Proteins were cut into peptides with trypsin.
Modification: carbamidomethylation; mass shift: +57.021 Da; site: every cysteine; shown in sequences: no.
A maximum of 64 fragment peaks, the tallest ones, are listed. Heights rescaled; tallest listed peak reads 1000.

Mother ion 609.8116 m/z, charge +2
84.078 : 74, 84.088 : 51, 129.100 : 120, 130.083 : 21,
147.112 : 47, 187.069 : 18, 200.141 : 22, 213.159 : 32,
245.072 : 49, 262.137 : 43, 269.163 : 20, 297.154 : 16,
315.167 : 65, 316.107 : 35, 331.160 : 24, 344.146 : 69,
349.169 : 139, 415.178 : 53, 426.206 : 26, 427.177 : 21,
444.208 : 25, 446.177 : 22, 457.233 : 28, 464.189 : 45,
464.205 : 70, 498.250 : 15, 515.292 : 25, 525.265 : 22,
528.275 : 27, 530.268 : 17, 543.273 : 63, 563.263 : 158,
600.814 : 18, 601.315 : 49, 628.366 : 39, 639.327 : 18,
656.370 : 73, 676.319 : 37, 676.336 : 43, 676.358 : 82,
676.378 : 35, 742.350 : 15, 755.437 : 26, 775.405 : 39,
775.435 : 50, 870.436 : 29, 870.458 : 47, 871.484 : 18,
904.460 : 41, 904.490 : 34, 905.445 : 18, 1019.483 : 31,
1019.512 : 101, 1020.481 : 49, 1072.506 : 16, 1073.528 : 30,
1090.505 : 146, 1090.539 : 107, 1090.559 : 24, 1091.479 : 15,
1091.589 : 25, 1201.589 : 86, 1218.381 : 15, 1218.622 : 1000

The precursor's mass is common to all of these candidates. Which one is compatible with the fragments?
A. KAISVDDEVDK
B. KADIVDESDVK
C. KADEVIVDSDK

C, that is, KADEVIVDSDK. The b and y ion matches total 6 for A, 7 for B and 18 for C.

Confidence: 0.99
Fragment annotation: 1218.622 [prec], 563.263 [y5], 349.169 [y3], 1090.539 [y10], 676.358 [y6], 656.370 [b6], 464.205 [y4], 344.146 [int DEV], 315.167 [b3], 543.273 [b5], 415.178 [int ADEV], 870.458 [b8], 147.112 [y1], 262.137 [y2], 904.460 [y8], 775.405 [y7], 628.366 [a6], 1019.483 [y9], 755.437 [b7], 426.206 [b4-H2O], 444.208 [b4], 331.160 [y3-H2O], 200.141 [b2], 525.265 [b5-H2O], 427.177 [b4-NH3], 639.327 [b6-NH3], 600.814 [prec-H2O²⁺], 1072.506 [b10], 297.154 [b3-H2O]